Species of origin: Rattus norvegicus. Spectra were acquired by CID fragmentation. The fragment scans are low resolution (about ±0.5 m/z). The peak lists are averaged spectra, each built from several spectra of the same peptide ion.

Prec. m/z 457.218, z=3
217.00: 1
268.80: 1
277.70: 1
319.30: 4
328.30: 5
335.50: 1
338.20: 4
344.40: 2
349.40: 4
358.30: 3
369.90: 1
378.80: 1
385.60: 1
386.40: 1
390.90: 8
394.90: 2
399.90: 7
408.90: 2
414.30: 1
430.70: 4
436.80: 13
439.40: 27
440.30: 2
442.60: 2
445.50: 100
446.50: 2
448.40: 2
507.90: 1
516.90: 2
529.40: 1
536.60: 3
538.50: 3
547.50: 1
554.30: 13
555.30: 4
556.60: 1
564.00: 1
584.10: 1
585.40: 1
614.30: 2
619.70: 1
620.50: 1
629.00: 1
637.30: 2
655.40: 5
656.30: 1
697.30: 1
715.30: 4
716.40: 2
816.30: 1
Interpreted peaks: 319.30: y5-H2O²⁺; 328.30: y5²⁺; 338.20: y2; 349.40: b6-H2O²⁺; 358.30: b6²⁺; 399.90: b7-H2O²⁺; 408.90: b7²⁺; 439.40: y3; 440.30: y3+i; 554.30: y4; 555.30: y4+i; 655.40: y5; 656.30: y5+i; 715.30: b6; 716.40: b6+i
Top hit: LYHEATTDTYR
Confidence: 99%
Molecular formula: C60H88N16O21; Monoisotopic mass: 1368.6310 Da; Intensity explained: 34%